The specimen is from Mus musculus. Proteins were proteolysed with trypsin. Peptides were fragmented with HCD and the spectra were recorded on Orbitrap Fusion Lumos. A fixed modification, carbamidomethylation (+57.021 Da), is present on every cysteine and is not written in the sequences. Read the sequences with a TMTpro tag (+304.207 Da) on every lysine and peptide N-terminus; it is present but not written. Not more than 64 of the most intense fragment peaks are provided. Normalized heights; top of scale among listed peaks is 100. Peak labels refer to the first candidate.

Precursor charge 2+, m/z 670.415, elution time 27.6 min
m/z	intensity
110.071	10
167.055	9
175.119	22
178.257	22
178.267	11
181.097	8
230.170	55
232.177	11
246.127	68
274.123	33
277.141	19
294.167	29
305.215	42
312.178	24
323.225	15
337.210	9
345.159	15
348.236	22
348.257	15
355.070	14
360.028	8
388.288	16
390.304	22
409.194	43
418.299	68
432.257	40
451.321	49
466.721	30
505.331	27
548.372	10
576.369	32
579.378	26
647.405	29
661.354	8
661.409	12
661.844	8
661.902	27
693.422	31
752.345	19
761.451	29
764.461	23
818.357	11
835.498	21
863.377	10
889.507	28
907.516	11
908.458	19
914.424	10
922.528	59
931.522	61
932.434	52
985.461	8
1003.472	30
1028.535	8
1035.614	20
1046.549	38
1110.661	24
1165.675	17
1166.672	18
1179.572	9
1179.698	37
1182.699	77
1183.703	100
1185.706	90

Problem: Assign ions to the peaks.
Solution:
305.215: whole tag
390.304: a(1)
418.299: b(1)
451.321: y(1)
505.331: b(2)
548.372: a(3)
576.369: b(3)
579.378: y(2)
647.405: b(4)
661.409: parent-H2O(2+)
661.902: parent-NH3(2+)
693.422: y(3)
761.451: b(5)
764.461: y(4)
835.498: y(5)
889.507: b(6)
922.528: y(6)

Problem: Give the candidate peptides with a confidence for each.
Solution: LSAANQK
Estimated probability: 99%
Alternatives: nothing close

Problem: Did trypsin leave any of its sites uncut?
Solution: Zero.

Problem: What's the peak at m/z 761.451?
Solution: The peak at m/z 761.451 comes from b(5), that is, the first 5 residues (LSAAN), charge 1+.

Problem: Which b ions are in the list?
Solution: b1, b2, b3, b4, b5 and b6.